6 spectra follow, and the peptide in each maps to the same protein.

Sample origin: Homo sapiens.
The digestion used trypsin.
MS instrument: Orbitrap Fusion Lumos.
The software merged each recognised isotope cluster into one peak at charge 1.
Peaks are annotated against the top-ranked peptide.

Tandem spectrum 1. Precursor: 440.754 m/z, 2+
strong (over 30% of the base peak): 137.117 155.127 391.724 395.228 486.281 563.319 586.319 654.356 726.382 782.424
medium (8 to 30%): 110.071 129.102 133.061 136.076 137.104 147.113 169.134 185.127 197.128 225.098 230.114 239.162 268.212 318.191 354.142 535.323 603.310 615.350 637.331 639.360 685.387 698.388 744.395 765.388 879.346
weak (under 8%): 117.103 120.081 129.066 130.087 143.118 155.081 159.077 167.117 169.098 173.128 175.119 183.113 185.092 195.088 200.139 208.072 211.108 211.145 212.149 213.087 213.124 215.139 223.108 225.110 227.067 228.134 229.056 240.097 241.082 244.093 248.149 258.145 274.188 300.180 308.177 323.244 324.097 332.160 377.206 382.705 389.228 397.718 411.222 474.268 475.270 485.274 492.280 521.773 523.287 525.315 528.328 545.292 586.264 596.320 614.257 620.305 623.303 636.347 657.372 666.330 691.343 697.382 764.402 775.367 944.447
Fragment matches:
- imm Y, 136.076
- y1-H2O, 137.117
- y1, 155.127
- y2-H2O, 300.180
- y2, 318.191
- internal PAY, 332.160
- y3, 389.228
- b3, 395.228
- b4-H2O, 474.268
- y4, 486.281
- b4, 492.280
- a5, 535.323
- b5, 563.319
- a6, 698.388
- b6, 726.382
Proposed peptide: R[Label:13C(6)15N(4)]IDPAYK[Label:13C(6)15N(2)]
Assignment confidence: high, 95%
Other candidates: none close

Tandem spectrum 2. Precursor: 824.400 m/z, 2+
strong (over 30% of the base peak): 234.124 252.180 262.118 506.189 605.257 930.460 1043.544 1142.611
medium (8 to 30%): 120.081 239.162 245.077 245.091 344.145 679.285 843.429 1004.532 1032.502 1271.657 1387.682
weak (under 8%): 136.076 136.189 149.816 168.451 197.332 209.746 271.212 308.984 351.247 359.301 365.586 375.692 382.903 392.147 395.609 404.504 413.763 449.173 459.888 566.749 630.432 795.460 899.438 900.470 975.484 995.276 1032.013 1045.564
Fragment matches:
- imm F, 120.081
- a2, 234.124
- internal DE, 245.077
- b2-NH3, 245.091
- y2, 252.180
- b2, 262.118
- internal DEV, 344.145
- y3, 351.247
- internal FDE, 392.147
- b4, 506.189
- b5, 605.257
- y7, 843.429
- y8, 930.460
- y9, 1043.544
- y10, 1142.611
- y11, 1271.657
Proposed peptide: NFDEVISC[Carbamidomethyl]FANVPK[Label:13C(6)15N(2)]
Assignment confidence: very high, 99%
Other candidates: none close

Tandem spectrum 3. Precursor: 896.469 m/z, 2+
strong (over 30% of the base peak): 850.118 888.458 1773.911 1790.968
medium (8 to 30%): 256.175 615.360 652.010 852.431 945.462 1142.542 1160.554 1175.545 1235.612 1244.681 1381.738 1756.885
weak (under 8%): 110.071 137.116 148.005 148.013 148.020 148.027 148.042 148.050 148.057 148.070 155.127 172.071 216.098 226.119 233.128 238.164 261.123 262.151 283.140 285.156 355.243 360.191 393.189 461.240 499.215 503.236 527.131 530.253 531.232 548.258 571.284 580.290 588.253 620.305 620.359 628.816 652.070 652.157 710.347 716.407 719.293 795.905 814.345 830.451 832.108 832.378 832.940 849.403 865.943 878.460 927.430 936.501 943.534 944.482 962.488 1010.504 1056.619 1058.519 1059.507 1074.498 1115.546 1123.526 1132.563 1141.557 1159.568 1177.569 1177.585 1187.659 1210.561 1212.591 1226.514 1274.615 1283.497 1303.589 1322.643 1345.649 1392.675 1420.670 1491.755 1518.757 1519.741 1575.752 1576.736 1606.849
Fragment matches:
- imm H, 110.071
- y1-H2O, 137.116
- y1, 155.127
- y2-H2O, 238.164
- y2, 256.175
- b3, 283.140
- y3, 355.243
- internal PYV, 360.191
- b4-H2O, 393.189
- internal TPYV, 461.240
- b5-H2O, 530.253
- b5-NH3, 531.232
- b5, 548.258
- b11-H2O++, 580.290
- b6-NH3, 588.253
- y5, 615.360
- b12-H2O++, 628.816
- b13-H2O++, 710.347
- y6, 716.407
- b7-NH3, 719.293
- y7, 830.451
- b8-NH3, 832.378
- b8, 849.403
- y8, 943.534
- b9-H2O, 944.482
- b9-NH3, 945.462
- b9, 962.488
- y9, 1056.619
- b10-H2O, 1058.519
- b10-NH3, 1059.507
- b11-H2O, 1159.568
- b11-NH3, 1160.554
- b11, 1177.585
- y10, 1187.659
- y11, 1244.681
- y12, 1381.738
- b13-NH3, 1420.670
- b14-H2O, 1518.757
- b14-NH3, 1519.741
- y14, 1606.849
Proposed peptide: QGPQHGMLINTPYVTK[Label:13C(6)15N(2)]
Assignment confidence: very high, 99%
Other candidates: none close

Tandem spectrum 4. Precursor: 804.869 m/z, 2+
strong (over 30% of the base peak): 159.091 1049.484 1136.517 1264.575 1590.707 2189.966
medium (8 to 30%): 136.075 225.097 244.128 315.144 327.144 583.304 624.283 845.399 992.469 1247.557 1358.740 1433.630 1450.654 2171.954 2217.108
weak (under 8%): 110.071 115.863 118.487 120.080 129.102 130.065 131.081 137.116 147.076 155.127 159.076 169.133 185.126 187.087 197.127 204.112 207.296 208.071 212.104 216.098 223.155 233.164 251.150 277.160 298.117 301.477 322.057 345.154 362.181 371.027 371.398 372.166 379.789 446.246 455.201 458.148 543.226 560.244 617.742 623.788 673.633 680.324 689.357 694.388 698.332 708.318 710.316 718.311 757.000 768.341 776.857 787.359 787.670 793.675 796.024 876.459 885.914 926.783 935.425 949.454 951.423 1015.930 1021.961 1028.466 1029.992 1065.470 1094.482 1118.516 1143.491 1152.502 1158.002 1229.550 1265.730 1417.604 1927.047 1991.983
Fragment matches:
- imm H, 110.071
- imm F, 120.080
- a2, 131.081
- y1-H2O, 137.116
- y1, 155.127
- b2, 159.076
- imm W, 159.091
- internal QS, 216.098
- internal WQ, 315.144
- b3-H2O, 327.144
- b3, 345.154
- y4, 446.246
- b4-H2O, 455.201
- b5, 560.244
- y5, 583.304
- y11-H2O++, 623.788
- y11-NH3++, 624.283
- y6-H2O, 680.324
- y6, 698.332
- y7, 845.399
- y8, 992.469
- y9, 1049.484
- y10-H2O, 1118.516
- y10, 1136.517
- y11-NH3, 1247.557
- y11, 1264.575
- y12-NH3, 1433.630
- y12, 1450.654
Proposed peptide: GTWQSGFFDHGSFK[Label:13C(6)15N(2)]
Assignment confidence: very high, 99%
Other candidates: none close

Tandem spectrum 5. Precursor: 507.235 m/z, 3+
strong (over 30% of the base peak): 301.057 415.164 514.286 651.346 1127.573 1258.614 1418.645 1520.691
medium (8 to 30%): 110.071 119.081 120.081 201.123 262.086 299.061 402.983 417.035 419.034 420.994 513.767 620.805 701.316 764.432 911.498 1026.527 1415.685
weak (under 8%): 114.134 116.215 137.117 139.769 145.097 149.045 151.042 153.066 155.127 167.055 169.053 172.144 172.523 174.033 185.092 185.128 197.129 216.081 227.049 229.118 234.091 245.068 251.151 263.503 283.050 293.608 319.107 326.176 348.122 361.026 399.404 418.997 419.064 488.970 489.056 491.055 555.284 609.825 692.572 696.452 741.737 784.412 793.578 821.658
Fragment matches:
- imm H, 110.071
- imm F, 120.081
- y1, 185.128
- internal SL, 201.123
- a2, 234.091
- internal LH, 251.151
- b2, 262.086
- y5++, 326.176
- internal MTD, 348.122
- y8++, 513.767
- y4, 514.286
- y9-H2O++, 555.284
- y10-H2O++, 620.805
- y5, 651.346
- y11-NH3++, 701.316
- y6, 764.432
- y7, 911.498
- y8, 1026.527
- y9, 1127.573
- y10, 1258.614
- y11, 1418.645
Proposed peptide: TC[Carbamidomethyl]MTDFLHSLER[Label:13C(6)15N(4)]
Assignment confidence: very high, 99%
Other candidates: none close

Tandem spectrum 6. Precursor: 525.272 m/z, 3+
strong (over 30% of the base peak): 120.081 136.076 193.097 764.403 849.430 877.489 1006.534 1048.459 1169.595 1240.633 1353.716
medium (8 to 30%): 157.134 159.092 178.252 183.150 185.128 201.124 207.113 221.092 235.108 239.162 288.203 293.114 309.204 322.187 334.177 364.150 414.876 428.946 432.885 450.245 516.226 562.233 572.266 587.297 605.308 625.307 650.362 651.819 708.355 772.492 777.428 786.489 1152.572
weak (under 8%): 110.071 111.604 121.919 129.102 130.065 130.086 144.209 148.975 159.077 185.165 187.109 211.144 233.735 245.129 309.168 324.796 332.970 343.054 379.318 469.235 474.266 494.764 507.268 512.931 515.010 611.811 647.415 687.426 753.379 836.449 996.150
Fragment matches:
- imm H, 110.071
- imm Y, 136.076
- y1, 185.128
- a2, 193.097
- internal SL, 201.124
- internal AY-CO, 207.113
- b2, 221.092
- internal AY, 235.108
- internal YE, 293.114
- y2, 322.187
- b3, 334.177
- internal AYE, 364.150
- y3, 450.245
- y8-H2O++, 494.764
- y10-H2O++, 611.811
- y5, 650.362
- y6, 764.403
- y7, 877.489
- y8, 1006.534
- y9-NH3, 1152.572
- y9, 1169.595
- y10, 1240.633
- y11, 1353.716
Proposed peptide: GYIAYELNSLQHR[Label:13C(6)15N(4)]
Assignment confidence: very high, 99%
Other candidates: none close

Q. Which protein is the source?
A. Acetyl-CoA carboxylase 2 (ACACB, O00763).